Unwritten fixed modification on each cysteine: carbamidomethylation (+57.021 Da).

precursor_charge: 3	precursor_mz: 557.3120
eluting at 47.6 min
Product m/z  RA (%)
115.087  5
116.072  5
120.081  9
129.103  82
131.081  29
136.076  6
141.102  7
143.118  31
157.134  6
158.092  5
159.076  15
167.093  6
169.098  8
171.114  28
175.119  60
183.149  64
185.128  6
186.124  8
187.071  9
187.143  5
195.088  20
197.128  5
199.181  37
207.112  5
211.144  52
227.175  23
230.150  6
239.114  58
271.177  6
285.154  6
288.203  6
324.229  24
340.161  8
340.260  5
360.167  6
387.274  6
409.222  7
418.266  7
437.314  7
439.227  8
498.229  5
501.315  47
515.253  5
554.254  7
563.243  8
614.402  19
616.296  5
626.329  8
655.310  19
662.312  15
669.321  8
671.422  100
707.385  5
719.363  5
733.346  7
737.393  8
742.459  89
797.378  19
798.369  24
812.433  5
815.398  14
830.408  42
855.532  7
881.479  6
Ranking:
  QATKEAGEIAGLNVLR, 99%
Calculated monoisotopic mass: 1668.9159 Da | Error: -1.0 ppm | Cleavages seen: 8 of 15 | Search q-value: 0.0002 | Measured neutral mass: 1668.914 Da
Annotation: y1+ = 175.12, y2+ = 288.20, y3+ = 387.27, y4+ = 501.32, y5+ = 614.40, y6+ = 671.42, y7+ = 742.46, y8+ = 855.53, b8+ = 815.40, y1-NH3+ = 158.09, y2-NH3+ = 271.18, b7-NH3+ = 669.32, b8-H2O+ = 797.38, b8-NH3+ = 798.37, int. GLN = 285.15

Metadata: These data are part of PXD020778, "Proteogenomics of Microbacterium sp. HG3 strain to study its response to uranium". The sample material stems from Microbacterium sp. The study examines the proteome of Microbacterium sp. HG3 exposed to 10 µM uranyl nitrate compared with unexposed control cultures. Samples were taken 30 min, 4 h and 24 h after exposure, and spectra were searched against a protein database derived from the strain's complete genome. Experimental condition: strain: HG3. The digestion used trypsin. What were the spectra measured on? Q Exactive HF.